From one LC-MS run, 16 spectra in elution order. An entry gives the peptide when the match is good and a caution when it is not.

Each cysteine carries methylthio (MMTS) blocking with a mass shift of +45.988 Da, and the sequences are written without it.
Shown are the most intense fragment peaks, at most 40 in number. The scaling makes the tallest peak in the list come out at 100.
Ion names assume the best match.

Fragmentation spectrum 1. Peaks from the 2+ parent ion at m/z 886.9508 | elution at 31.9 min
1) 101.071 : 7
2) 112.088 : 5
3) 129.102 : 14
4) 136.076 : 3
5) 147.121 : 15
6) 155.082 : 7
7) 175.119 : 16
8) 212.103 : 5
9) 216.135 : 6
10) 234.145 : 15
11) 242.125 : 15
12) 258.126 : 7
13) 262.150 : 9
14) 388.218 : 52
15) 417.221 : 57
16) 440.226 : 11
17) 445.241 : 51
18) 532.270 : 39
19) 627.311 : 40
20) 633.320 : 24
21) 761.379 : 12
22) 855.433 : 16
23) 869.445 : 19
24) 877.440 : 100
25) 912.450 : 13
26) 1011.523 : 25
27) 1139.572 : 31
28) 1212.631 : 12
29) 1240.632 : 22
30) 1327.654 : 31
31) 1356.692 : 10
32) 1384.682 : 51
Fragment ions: p-H2O++ 877.440 | y_4 388.218 | b_14 1384.682 | y_5 445.241 | y_6 532.270 | b_11 1139.572 | b_13 1327.654 | b_10 1011.523 | y_7 633.320 | b_12 1240.632 | b_8 855.433 | y_2 234.145 | y_1-H2O 129.102 | b_9 912.450 | y_8 761.379 | a_12 1212.631 | b_4 440.226 | a_14 1356.692 | int GP 155.082 | Q immonium 101.071 | y_2-H2O 216.135 | R-NH3 immonium 112.088 | int GPG 212.103
What it could be:
#1 RGPEVTSQGVQTSGPGSK as its M+1 isotope: firm, 99%
Calculated monoisotopic mass: 1770.8860 Da
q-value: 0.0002
Taxon: Gallus gallus
Measured neutral mass: 1771.887 Da (M+1 peak)

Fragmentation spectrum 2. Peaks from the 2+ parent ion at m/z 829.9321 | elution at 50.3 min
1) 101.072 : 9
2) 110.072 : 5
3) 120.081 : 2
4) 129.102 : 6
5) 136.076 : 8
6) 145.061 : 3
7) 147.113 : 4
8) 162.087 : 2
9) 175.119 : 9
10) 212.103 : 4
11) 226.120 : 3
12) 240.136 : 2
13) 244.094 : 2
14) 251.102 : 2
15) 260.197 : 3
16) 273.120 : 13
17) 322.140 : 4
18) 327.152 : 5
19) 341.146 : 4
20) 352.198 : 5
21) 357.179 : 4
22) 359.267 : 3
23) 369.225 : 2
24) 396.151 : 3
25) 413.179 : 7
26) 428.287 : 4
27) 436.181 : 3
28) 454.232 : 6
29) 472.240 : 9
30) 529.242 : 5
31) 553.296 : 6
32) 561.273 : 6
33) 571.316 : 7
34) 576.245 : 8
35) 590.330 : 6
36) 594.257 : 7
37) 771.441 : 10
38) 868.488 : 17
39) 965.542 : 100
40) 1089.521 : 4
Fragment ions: y_9 965.542 | y_8 868.488 | b_3 273.120 | y_7 771.441 | Q immonium 101.072 | Y immonium 136.076 | b_6-H2O 576.245 | b_6 594.257 | y_1-H2O 129.102 | int PPPQAV 590.330 | y_1 147.113 | int YSA 322.140 | b_4 436.181 | b_2 145.061 | int PQ 226.120 | int YS 251.102
What it could be:
#1 SGQYSAVPPPQAVQTK as its M+1 isotope: firm, 99%
Calculated monoisotopic mass: 1656.8471 Da
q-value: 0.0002
Taxon: Gallus gallus
Measured neutral mass: 1657.850 Da (M+1 peak)

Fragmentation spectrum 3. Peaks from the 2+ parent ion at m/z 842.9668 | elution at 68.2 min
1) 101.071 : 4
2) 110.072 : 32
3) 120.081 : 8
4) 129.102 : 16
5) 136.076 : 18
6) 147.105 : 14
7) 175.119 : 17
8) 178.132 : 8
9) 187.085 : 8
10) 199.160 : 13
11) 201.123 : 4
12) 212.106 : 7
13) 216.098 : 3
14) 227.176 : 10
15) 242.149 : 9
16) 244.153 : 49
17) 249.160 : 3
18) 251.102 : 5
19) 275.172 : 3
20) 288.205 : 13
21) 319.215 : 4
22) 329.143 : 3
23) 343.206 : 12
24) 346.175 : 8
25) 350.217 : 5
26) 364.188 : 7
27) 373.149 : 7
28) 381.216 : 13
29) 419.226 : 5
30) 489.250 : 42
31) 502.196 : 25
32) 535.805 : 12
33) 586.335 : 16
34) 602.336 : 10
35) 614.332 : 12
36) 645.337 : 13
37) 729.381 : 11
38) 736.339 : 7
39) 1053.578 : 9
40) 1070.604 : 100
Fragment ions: y_9 1070.604 | H immonium 110.072 | Y immonium 136.076 | y_1 175.119 | a_5 586.335 | y_2 288.205 | y_5 645.337 | b_5 614.332 | y_9++ 535.805 | y_12++ 729.381 | b_2 227.176 | y_9-NH3 1053.578 | int LYS-H2O 346.175 | int LYS 364.188 | int YS 251.102 | int TV 201.123
What it could be:
#1 LLYSHPTVKPMELR as its M+1 isotope: good, 85%
Calculated monoisotopic mass: 1682.9178 Da
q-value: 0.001
Taxon: Gallus gallus
Measured neutral mass: 1683.919 Da (M+1 peak)

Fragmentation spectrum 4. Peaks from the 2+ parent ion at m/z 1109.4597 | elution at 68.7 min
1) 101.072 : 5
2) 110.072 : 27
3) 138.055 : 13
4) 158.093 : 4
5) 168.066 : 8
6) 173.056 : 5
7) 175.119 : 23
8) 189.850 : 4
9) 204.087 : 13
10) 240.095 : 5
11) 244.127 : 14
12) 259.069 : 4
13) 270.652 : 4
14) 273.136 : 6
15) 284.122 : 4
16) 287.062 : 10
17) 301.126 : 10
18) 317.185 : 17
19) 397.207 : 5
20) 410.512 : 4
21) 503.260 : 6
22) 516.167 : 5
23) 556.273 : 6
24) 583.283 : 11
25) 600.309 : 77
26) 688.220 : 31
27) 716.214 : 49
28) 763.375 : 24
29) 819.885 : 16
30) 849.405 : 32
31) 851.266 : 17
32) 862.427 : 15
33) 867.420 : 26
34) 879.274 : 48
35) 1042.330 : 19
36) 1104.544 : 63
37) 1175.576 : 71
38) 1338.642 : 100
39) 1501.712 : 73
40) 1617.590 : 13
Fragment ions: y_13 1338.642 | y_6 600.309 | y_14 1501.712 | y_12 1175.576 | y_11 1104.544 | b_6 716.214 | b_7 879.274 | a_6 688.220 | H immonium 110.072 | y_7 763.375 | y_1 175.119 | b_8 1042.330 | y_15++ 819.885 | y_8 862.427 | b_14 1617.590 | y_6-NH3 583.283 | int CH 287.062 | y_5 503.260 | Q immonium 101.072 | b_2 173.056 | int CH-CO 259.069 | int PGE 284.122 | y_1-NH3 158.093
What it could be:
#1 GDEQCHYYAGGQVYPGEAAR as its M+1 isotope: firm, 99%
Calculated monoisotopic mass: 2215.9051 Da
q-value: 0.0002
Taxon: Gallus gallus
Measured neutral mass: 2216.905 Da (M+1 peak)

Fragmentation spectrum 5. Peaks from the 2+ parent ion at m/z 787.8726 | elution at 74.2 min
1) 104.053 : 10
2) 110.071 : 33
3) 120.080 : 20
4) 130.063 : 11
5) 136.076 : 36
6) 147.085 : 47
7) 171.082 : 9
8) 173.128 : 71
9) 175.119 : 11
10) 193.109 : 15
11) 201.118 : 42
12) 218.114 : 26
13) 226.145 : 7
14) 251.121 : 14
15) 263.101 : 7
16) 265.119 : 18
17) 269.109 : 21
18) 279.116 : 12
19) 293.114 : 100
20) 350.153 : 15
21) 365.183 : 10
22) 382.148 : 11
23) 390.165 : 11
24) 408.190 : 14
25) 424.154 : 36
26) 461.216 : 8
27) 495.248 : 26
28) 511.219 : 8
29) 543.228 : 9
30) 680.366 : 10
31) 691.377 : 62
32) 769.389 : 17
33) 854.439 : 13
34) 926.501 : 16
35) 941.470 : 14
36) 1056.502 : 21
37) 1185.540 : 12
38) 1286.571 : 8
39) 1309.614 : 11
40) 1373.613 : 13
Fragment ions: a_2 173.128 | y_6 691.377 | Y immonium 136.076 | y_4 495.248 | y_9 1056.502 | F immonium 120.080 | y_8 941.470 | y_12 1373.613 | y_7 854.439 | y_10 1185.540 | y_11 1286.571
What it could be:
#1 SLSTEDSYPVSNFK as its M+1 isotope: firm, 99%
Calculated monoisotopic mass: 1572.7308 Da
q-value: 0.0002
Taxon: Gallus gallus
Measured neutral mass: 1573.731 Da (M+1 peak)

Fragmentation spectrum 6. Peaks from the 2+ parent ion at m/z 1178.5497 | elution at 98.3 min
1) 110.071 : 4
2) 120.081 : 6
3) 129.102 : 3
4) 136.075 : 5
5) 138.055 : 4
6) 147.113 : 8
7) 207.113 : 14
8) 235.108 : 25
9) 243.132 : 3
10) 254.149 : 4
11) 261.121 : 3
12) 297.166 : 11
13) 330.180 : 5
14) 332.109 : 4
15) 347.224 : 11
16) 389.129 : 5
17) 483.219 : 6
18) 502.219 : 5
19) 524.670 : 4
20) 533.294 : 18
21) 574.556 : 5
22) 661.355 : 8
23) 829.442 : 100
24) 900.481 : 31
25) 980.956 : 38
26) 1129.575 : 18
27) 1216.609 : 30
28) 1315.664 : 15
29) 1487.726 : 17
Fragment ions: y_8 829.442 | y_9 900.481 | y_12 1216.609 | b_2 235.108 | y_11 1129.575 | y_5 533.294 | y_15 1487.726 | y_13 1315.664 | a_2 207.113 | y_3 347.224 | y_1 147.113 | y_6 661.355 | int PAQGE 483.219 | F immonium 120.081 | b_3-H2O 330.180 | int GTDD 389.129 | int TDD 332.109 | int EL 243.132 | y_1-H2O 129.102
What it could be:
#1 SFLGTDDMGDVSTQAPAQGELSK as its M+2 isotope: firm, 99%
Calculated monoisotopic mass: 2353.0744 Da
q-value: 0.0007
Measured neutral mass: 2355.085 Da (M+2 peak)

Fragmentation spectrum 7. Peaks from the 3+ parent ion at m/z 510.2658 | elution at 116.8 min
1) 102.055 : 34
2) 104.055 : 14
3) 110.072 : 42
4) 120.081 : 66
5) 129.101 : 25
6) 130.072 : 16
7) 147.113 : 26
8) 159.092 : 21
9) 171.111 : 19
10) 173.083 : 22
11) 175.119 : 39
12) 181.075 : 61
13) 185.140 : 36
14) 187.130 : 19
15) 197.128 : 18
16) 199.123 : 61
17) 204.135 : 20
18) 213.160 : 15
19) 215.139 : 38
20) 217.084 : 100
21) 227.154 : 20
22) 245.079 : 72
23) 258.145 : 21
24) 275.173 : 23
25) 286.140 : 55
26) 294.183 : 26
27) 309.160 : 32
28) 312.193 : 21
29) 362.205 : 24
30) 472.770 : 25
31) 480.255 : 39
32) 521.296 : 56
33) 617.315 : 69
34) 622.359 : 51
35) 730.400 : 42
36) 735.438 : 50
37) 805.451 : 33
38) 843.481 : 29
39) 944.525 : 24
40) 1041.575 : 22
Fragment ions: a_2 217.084 | b_2 245.079 | y_5 617.315 | F immonium 120.081 | y_9++ 521.296 | H immonium 110.072 | y_6 730.400 | y_4 480.255 | y_1 175.119 | int TL 215.139 | E immonium 102.055 | y_5++ 309.160 | y_7 843.481 | int LPT-H2O 294.183 | y_8++ 472.770 | y_8 944.525 | y_9 1041.575 | int LPT 312.193 | int TL-H2O 197.128
What it could be:
#1 DEELPTLLHFSAR as its M+1 isotope: firm, 99%
Calculated monoisotopic mass: 1526.7729 Da
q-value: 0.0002
Taxon: Gallus gallus
Measured neutral mass: 1527.776 Da (M+1 peak)

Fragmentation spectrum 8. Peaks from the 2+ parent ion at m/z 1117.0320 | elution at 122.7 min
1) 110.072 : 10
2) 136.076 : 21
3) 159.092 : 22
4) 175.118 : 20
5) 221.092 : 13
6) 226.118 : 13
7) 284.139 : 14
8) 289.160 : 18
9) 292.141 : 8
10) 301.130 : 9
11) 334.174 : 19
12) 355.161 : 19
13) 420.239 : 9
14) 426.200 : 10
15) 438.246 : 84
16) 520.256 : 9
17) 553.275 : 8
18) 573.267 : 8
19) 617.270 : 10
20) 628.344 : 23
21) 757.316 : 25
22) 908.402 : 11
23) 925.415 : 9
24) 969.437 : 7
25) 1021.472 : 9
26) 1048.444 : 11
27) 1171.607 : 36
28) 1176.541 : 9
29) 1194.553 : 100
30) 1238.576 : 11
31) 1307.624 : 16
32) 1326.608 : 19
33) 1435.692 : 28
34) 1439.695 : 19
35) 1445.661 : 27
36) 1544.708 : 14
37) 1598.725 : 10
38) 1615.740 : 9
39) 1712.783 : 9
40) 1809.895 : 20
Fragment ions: y_10 1194.553 | y_4 438.246 | y_13 1435.692 | int PQTWED 757.316 | W immonium 159.092 | Y immonium 136.076 | b_3 334.174 | y_11 1307.624 | b_2 221.092 | int PQ 226.118 | b_8-NH3 908.402 | H immonium 110.072 | b_5-NH3 617.270 | b_8 925.415 | y_10-H2O 1176.541 | y_15 1712.783 | int WN 301.130 | b_4 520.256 | b_9-NH3 1021.472 | y_5 553.275 | int PGH 292.141 | y_8 969.437
What it could be:
#1 GYIWNYGAIPQTWEDPGHK as its M+1 isotope: firm, 99%
Calculated monoisotopic mass: 2231.0436 Da
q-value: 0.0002
Taxon: Gallus gallus
Measured neutral mass: 2232.049 Da (M+1 peak)

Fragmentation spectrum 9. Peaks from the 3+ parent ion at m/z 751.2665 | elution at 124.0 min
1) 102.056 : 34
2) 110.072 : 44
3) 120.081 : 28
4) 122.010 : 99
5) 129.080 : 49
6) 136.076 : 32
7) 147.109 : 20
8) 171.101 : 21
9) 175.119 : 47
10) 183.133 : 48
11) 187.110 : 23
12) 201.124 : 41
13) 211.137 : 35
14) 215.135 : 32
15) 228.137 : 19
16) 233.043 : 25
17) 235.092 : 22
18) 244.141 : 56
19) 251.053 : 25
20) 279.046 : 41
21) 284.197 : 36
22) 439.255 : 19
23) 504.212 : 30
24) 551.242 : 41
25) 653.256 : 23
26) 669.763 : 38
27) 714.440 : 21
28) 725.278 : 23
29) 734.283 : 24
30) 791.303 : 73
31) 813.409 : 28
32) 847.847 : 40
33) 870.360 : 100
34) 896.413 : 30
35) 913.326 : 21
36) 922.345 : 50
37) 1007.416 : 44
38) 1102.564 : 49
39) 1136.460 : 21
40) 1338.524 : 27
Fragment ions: y_7 870.360 | y_13++ 791.303 | y_15++ 922.345 | y_1 175.119 | H immonium 110.072 | y_8 1007.416 | int CE 279.046 | y_4 551.242 | y_14++ 847.847 | y_11++ 669.763 | E immonium 102.056 | y_8++ 504.212 | F immonium 120.081 | y_11 1338.524 | int CE-CO 251.053 | y_12++ 734.283 | y_12-H2O++ 725.278 | y_9 1136.460
What it could be:
#1 AGCECLNESDEHGFDNCLR as its M+2 isotope: firm, 99%
Calculated monoisotopic mass: 2248.7774 Da
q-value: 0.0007
Measured neutral mass: 2250.778 Da (M+2 peak)

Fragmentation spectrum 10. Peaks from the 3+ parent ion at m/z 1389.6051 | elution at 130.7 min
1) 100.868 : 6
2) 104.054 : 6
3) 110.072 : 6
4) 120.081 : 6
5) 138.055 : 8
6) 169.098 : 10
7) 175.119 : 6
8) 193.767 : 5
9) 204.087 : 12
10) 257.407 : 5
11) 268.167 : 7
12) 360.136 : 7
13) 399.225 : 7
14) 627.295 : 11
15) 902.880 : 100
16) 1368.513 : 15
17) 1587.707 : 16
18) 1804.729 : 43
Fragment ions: y_16++ 902.880 | y_16 1804.729 | b_16 1587.707 | y_12 1368.513 | int PAVTEE 627.295 | int PA 169.098 | int LGID 399.225 | int PAV 268.167 | M immonium 104.054
What it could be:
#1 LGLGIDEDDTAAEEASPAVTEEM(ox)PPLEGDDDTSRMEEVD as its M+2 isotope: speculative, 35%
#2 LGLGIDEDDTAAEEASP(ox)AVTEEMPPLEGDDDTSRMEEVD as its M+2 isotope: speculative, 25%
The fragments leave the site open.
Measured neutral mass: 4165.793 Da (M+2 peak)

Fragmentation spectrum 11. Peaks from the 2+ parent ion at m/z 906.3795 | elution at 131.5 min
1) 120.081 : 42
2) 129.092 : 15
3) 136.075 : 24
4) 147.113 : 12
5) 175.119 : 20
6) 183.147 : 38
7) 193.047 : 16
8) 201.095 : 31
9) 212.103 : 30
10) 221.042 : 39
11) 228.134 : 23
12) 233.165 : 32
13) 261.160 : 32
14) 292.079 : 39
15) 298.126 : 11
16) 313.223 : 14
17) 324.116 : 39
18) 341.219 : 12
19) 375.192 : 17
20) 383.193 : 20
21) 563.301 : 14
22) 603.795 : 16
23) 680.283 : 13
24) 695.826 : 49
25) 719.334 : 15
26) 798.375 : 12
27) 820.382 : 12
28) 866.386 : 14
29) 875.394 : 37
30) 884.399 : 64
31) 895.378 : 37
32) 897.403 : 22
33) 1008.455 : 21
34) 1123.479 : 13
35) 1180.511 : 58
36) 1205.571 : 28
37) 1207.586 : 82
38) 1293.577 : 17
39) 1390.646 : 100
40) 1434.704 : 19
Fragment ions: y_12 1390.646 | y_10 1180.511 | y_12++ 695.826 | y_2 324.116 | b_2 221.042 | b_3 292.079 | y_7 895.378 | y_8 1008.455 | y_1 175.119 | int PLGD 383.193 | a_2 193.047 | y_9 1123.479 | y_5 680.283
What it could be:
#1 ACAEPLGDLSQLQDCR as its M+1 isotope: good, 90%
Calculated monoisotopic mass: 1809.7518 Da
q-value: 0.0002
Measured neutral mass: 1810.744 Da (M+1 peak)

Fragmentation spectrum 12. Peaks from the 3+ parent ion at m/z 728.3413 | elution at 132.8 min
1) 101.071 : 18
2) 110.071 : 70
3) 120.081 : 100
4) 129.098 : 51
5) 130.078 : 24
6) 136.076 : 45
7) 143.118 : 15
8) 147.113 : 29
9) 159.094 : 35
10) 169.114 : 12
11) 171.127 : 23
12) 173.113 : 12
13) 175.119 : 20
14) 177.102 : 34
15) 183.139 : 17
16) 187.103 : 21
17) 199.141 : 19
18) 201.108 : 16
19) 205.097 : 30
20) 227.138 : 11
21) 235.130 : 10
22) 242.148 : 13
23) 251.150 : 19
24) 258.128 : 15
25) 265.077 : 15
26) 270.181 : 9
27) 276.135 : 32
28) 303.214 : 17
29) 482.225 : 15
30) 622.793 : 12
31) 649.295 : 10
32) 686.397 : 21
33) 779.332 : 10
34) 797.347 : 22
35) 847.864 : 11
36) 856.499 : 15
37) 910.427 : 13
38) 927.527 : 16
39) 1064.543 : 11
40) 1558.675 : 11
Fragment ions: F immonium 120.081 | H immonium 110.071 | Y immonium 136.076 | W immonium 159.094 | a_2 177.102 | b_3 276.135 | b_2 205.097 | y_1 147.113 | y_6 797.347 | int LH 251.150 | y_4 482.225 | y_7 910.427 | y_13++ 847.864 | y_12++ 779.332
What it could be:
#1 GFAVLHTYMDHLWEYGDK as its M+1 isotope: good, 90%
Calculated monoisotopic mass: 2180.9990 Da
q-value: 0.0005
Measured neutral mass: 2182.002 Da (M+1 peak)

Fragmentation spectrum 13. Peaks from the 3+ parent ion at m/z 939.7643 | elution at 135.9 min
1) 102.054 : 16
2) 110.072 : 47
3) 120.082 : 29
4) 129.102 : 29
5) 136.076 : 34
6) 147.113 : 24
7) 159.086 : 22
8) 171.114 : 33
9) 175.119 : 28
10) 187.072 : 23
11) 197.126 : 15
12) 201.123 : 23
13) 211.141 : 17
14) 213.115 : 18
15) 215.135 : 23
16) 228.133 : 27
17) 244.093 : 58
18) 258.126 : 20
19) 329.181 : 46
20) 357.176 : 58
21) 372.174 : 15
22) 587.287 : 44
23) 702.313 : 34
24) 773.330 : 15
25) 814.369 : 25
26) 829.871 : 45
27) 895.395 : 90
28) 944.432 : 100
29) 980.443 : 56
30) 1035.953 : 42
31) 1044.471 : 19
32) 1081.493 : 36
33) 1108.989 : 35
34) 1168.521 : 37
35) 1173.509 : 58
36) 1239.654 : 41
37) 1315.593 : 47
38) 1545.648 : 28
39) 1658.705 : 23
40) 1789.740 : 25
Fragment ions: y_8 944.432 | y_15++ 895.395 | y_20++ 1173.509 | b_4 357.176 | int GGE 244.093 | y_17++ 980.443 | y_11 1315.593 | H immonium 110.072 | a_4 329.181 | y_14++ 829.871 | y_5 587.287 | y_18-NH3++ 1035.953 | y_10 1168.521 | y_9 1081.493 | y_19++ 1108.989 | y_6 702.313 | b_2 171.114 | F immonium 120.082 | y_1 175.119 | y_13 1545.648 | b_3 228.133 | int GE 187.072 | y_14 1658.705 | y_18++ 1044.471 | E immonium 102.054 | y_13++ 773.330 | int ELE 372.174
What it could be:
#1 IGGELEEQAVMLDDFSHELDSTHSR as its M+2 isotope: firm, 99%
Calculated monoisotopic mass: 2814.2767 Da
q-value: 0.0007
Measured neutral mass: 2816.271 Da (M+2 peak)

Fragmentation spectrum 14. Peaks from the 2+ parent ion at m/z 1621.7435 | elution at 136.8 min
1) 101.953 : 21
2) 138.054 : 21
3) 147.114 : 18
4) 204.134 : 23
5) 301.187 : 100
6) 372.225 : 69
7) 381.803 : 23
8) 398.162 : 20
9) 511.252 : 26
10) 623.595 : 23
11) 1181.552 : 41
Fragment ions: y_3 301.187 | y_4 372.225 | y_11 1181.552 | y_2 204.134 | y_1 147.114
What it could be:
#1 NSSAQAFLGPENPEEPYLDGINYNCVAPGK as its M+2 isotope: tentative, 55%
Measured neutral mass: 3241.472 Da (M+2 peak)

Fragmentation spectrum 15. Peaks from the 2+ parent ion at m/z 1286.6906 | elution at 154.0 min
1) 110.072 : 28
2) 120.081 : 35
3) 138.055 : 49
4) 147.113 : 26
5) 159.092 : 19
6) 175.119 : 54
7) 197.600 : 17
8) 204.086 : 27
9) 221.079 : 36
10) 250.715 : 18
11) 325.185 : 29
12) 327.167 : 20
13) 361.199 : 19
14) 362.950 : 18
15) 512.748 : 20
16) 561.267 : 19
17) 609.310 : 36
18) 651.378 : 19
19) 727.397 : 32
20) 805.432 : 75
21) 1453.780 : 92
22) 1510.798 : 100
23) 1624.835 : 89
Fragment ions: y_14 1510.798 | y_13 1453.780 | y_15 1624.835 | y_6 805.432 | y_1 175.119 | y_4 609.310 | F immonium 120.081 | y_13++ 727.397 | b_4-H2O 325.185 | y_2 361.199 | W immonium 159.092
What it could be:
#1 LASAFTATAINGPPVQGGLPVFTWR as its M+1 isotope: good, 90%
Calculated monoisotopic mass: 2570.3645 Da
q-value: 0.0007
Taxon: Gallus gallus
Measured neutral mass: 2571.367 Da (M+1 peak)

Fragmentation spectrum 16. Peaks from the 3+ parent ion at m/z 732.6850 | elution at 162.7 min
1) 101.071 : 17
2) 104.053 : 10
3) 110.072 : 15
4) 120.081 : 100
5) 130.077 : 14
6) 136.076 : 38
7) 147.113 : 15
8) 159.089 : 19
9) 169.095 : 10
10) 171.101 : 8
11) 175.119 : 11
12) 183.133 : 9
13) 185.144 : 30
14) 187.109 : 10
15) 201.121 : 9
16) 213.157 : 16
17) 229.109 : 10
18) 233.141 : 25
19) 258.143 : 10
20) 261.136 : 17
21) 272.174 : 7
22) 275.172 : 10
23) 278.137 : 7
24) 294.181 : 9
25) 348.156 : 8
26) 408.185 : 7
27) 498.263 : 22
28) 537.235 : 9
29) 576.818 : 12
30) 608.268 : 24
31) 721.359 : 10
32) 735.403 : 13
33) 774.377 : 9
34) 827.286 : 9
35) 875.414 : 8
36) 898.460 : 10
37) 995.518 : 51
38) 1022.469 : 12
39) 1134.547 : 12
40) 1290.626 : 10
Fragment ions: F immonium 120.081 | y_8 995.518 | Y immonium 136.076 | int PYFEA 608.268 | y_8++ 498.263 | Q immonium 101.071 | y_1 147.113 | y_6 735.403 | y_7 898.460 | M immonium 104.053 | y_2 275.172 | int PYFEAI 721.359 | y_2-NH3 258.143 | int PYFE 537.235 | b_7 827.286 | int FEA 348.156
What it could be:
#1 MSNYDTDLFLPYFEAIQK as its M+1 isotope: good, 90%
Calculated monoisotopic mass: 2194.0293 Da
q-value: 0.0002
Measured neutral mass: 2195.033 Da (M+1 peak)

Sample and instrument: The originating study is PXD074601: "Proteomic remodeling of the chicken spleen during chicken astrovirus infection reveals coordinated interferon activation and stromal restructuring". Species: Gallus gallus. Cleavage enzyme: trypsin. Analysis was carried out on Q Exactive.